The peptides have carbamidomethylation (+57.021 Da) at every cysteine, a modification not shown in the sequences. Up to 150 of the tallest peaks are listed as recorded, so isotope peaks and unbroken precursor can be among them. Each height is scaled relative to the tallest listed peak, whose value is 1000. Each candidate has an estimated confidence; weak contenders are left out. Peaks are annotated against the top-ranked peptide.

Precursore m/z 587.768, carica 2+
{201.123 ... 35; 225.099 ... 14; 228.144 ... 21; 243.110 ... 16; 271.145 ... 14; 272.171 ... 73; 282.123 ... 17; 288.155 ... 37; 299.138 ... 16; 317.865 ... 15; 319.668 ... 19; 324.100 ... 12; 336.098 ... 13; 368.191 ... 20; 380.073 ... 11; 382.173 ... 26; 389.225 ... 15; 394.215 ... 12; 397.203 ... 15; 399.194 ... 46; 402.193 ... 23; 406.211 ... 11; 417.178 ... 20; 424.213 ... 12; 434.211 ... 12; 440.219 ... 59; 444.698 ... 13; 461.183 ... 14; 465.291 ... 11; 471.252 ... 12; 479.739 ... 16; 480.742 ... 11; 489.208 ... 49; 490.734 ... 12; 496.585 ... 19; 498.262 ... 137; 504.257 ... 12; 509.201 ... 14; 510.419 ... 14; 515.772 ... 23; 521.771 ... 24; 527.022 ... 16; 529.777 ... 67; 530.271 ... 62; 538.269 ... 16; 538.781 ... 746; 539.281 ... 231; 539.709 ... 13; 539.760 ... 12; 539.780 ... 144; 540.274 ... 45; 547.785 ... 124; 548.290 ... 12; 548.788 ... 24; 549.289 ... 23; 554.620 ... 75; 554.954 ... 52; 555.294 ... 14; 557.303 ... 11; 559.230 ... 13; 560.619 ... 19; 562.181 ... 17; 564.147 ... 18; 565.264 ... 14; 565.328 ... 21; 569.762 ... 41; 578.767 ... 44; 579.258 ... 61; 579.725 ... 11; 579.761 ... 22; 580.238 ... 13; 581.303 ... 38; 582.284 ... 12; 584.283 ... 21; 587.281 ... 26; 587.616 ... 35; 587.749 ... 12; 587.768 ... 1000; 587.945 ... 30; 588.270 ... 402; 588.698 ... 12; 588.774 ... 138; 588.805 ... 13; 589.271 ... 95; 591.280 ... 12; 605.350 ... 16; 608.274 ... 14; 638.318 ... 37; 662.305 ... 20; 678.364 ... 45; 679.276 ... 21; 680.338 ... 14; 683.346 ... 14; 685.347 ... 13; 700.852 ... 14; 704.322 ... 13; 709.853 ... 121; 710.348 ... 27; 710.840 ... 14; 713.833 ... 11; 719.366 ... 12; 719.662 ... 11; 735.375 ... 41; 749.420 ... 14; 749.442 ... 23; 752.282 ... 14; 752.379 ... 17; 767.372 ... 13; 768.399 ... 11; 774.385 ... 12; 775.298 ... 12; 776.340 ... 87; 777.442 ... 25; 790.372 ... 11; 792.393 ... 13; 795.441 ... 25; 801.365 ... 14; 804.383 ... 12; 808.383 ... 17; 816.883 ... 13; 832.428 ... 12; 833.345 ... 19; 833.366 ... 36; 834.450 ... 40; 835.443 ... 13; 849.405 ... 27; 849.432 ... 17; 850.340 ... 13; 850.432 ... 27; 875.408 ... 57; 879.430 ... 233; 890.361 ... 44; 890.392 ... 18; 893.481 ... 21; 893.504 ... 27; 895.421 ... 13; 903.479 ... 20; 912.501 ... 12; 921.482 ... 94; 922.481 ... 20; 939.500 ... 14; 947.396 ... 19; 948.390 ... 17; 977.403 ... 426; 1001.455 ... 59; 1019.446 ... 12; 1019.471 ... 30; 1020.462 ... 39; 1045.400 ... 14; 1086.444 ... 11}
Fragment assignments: 243.11 [y2+ +SH] | 399.19 [y4+ +VG] | 584.28 [y6+ +AN] | 683.35 [y7+ +V] | 850.34 [y8+ +S[Phospho]] | 947.40 [y9+ +P] | 228.14 [b2+ +RA] | 662.31 [b6+] | 776.34 [b7+ +N] | 875.41 [b8+ +V] | 1019.47 [b10+ +GS] | 225.10 [y2-H2O+] | 282.12 [y3-H2O+] | 752.38 [y8-H3PO4+] | 849.43 [y9-H3PO4+] | 394.22 [b4-H3PO4+] | 678.36 [b7-H3PO4+] | 777.44 [b8-H3PO4+] | 389.23 [b8-H3PO4++] | 834.45 [b9-H3PO4+] | 921.48 [b10-H3PO4+] | 1001.46 [b10-H2O+] | 538.78 [precursor-H3PO4++] | 578.77 [precursor-H2O++] | 579.26 [precursor-NH3++] | 587.77 [precursor++] | 539.28 [precursor-H3PO4++ iso1] | 539.78 [precursor-H3PO4++ iso2] | 579.76 [precursor-NH3++ iso1] | 588.27 [precursor++ iso1] | 588.77 [precursor++ iso2] | 589.27 [precursor++ iso3] | 922.48 [b10-H3PO4+ iso1]
Sequences that fit: {"RAPS[Phospho]VANVGSH": "99%"}
PTMs: phosphorylation on S4
Monoisotopic mass: 1173.5292 Da
Share of listed intensity explained: 52%
Bonds covered: 9 of 10
Protein match: Filamin-A (FLNA, P21333)
Location: 2149-2159
Organism: Homo sapiens
Precursor neutral mass: 1173.521 Da
Specificity: one end was not made by the enzyme
Residues the ladder does not order: R1-A2

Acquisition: The sample originates from Homo sapiens. The digest was prepared with trypsin. Note that the instrument was autoflex.